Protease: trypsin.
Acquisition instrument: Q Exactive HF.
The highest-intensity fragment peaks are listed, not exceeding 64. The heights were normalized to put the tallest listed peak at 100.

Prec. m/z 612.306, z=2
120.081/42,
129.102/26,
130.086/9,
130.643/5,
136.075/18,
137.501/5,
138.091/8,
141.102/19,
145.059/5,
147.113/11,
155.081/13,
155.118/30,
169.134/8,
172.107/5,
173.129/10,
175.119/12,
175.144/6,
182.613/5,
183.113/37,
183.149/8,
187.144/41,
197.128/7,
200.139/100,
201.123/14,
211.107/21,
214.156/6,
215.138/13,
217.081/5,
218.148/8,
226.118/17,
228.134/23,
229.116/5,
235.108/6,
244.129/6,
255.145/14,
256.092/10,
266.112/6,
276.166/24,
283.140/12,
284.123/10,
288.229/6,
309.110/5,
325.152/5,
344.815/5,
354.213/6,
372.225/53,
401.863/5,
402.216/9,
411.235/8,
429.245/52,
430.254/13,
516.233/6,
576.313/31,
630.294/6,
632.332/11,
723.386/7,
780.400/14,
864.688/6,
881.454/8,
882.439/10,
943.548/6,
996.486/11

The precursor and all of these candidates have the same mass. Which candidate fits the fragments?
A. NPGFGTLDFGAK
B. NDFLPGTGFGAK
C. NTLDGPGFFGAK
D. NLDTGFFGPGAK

Answer: D
Matched b and y fragment ions: 2 for A, 2 for B, 4 for C and 10 for D.

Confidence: 99%
Fragment matches:
120.081 Imm-F
129.102 y1-H2O
130.086 y1-NH3
147.113 y1
155.081 GP internal
200.139 a2
201.123 y2-NH3
211.107 b2-NH3
217.081 DT internal
218.148 y2
226.118 PGA internal
228.134 b2
229.116 LD internal
283.140 GPGA internal
325.152 b3-H2O
354.213 y4-H2O
372.225 y4
429.245 y5
576.313 y6
630.294 b6-H2O
723.386 y7
780.400 y8
881.454 y9
996.486 y10